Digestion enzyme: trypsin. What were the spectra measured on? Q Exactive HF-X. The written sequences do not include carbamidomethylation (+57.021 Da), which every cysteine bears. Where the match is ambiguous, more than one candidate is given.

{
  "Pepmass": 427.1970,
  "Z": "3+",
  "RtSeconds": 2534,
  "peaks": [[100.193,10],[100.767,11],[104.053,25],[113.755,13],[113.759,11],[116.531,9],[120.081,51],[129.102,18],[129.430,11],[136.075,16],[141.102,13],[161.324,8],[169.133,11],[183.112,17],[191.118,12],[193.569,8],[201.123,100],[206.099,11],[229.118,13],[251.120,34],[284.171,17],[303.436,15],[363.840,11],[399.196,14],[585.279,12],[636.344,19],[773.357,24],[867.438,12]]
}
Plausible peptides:
1. DLMFSTWDHK - very strong
Modifications: none
Monoisotopic mass: 1278.5703 Da
Bond coverage: 5 of 9
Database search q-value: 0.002
Neutral mass: 1278.569 Da
Marked peaks: 104.053 = Imm-M, 120.081 = Imm-F, 129.102 = y1-H2O+, 201.123 = a2+, 229.118 = b2+, 284.171 = y2+, 399.196 = y3+, 585.279 = y4+, 773.357 = y6+